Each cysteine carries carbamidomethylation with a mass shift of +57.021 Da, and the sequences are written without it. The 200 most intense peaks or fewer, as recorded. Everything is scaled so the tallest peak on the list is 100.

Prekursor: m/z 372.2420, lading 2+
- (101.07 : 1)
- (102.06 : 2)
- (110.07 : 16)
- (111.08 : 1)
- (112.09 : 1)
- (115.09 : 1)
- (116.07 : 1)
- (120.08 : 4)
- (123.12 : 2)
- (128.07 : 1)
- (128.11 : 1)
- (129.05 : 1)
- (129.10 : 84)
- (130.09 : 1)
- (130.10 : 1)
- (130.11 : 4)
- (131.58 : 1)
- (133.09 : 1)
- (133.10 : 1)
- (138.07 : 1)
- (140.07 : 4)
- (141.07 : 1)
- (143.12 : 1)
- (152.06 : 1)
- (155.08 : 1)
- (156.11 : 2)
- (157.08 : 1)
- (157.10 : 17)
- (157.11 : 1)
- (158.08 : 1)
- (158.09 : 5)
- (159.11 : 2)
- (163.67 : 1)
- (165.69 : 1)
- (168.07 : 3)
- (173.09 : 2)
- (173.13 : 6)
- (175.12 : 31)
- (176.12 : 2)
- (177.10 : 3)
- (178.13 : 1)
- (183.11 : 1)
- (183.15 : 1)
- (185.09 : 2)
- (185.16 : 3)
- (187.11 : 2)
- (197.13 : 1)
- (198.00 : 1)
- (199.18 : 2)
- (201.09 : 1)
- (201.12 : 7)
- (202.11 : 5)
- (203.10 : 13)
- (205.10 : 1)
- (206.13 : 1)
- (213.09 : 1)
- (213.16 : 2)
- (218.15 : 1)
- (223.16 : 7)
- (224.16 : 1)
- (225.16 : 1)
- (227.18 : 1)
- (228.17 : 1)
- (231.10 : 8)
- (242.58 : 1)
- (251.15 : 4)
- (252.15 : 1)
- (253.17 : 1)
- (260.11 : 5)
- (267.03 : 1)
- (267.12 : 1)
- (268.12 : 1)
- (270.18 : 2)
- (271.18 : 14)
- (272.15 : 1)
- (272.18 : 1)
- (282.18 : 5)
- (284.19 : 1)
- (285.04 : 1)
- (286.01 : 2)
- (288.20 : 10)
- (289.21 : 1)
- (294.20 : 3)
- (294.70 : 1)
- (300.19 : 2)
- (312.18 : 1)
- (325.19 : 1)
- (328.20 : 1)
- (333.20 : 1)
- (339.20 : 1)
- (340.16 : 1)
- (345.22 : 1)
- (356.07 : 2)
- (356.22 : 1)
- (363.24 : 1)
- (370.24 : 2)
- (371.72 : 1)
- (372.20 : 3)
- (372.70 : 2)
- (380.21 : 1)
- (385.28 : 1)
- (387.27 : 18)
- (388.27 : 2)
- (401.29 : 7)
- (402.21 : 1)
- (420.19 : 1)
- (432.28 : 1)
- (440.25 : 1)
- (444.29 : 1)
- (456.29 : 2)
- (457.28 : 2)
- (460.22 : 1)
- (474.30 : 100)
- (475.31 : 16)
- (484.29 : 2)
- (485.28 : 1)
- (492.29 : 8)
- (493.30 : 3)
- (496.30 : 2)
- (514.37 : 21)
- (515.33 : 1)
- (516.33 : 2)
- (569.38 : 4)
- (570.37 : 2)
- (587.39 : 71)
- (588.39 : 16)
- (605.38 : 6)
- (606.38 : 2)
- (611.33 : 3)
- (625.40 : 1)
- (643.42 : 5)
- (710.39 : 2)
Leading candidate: GVISVIR
Assignment confidence: 0.85
Next best: GVISVLR, probability 0.10
These differ only by I and L, which have the same mass.
PTMs: none | Molecular formula: C33H62N10O9 | Mass error: -0.9 ppm | Intensity explained: 68% | Measured neutral mass: 742.469 Da
Peak labels, assuming the first:
* 474.30 = y4
* 129.10 = a2
* 587.39 = y5
* 175.12 = y1
* 387.27 = y3
* 157.10 = b2
* 475.31 = y4 isotope
* 588.39 = y5 isotope
* 271.18 = y2-NH3
* 288.20 = y2
* 201.12 = internal IS
* 173.13 = internal IS-CO
* 158.09 = y1-NH3
* 282.18 = internal VIS-H2O
* 130.11 = a2 isotope
* 294.20 = y5(2+)
* 185.16 = internal VI-CO
* 570.37 = y5-NH3
* 370.24 = y3-NH3
* 270.18 = b3
* 300.19 = internal VIS
* 159.11 = internal SV-CO
* 457.28 = y4-NH3
* 388.27 = y3 isotope
* 187.11 = internal SV
* 176.12 = y1 isotope
* 213.16 = internal VI
* 456.29 = y4-H2O
* 339.20 = b4-H2O
* 183.11 = internal IS-H2O
* 294.70 = y5(2+) isotope
* 289.21 = y2 isotope
* 157.11 = y1-H2O
* 112.09 = R-NH3 immonium
* 272.18 = y2-NH3 isotope
* 363.24 = prec-H2O(2+)

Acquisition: The sample material stems from Mus musculus. Recorded for this sample: strain: E14 mouse embryonic stem cells; material: cell lysate; genotype: stable expression of human PADI4; extract: cyclic peptide pull-down. Digestion protease: trypsin. Spectra were recorded on Q Exactive using HCD fragmentation.